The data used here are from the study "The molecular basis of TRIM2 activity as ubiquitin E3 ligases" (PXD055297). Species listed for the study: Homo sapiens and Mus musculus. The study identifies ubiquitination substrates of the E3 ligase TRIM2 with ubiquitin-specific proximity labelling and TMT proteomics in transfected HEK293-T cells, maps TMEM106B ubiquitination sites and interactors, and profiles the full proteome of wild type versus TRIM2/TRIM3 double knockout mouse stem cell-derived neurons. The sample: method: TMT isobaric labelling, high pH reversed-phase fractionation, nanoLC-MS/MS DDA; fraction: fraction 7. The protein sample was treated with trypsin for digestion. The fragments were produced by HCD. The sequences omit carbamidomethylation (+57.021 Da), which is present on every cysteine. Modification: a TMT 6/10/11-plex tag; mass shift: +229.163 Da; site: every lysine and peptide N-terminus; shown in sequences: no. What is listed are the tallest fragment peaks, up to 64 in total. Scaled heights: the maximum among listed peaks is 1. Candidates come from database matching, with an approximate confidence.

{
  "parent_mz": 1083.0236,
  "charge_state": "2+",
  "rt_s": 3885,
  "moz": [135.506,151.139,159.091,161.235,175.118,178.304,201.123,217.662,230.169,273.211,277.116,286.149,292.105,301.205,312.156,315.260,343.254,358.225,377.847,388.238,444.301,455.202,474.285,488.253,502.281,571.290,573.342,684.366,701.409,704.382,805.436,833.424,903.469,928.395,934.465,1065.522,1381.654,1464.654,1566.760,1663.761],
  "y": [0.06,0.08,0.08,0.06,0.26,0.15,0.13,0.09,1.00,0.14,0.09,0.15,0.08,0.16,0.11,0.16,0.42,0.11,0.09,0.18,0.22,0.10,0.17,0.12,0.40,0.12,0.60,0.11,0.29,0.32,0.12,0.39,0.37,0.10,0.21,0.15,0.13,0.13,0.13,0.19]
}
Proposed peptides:
- ASNPGQFESDSDVLWQR, 90%
Formula: C91[13C]4H142N25[15N]O32; Cleavages seen: 7 of 16; Neutral mass: 2164.033 Da
Ions assigned: 159.091 Imm-W | 175.118 y1 | 230.169 whole tag | 273.211 a1 | 286.149 y2-NH3 | 301.205 b1 | 388.238 b2 | 474.285 a3 | 502.281 b3 | 701.409 y5 | 903.469 y7 | 1381.654 y11 | 1464.654 b12 | 1663.761 y14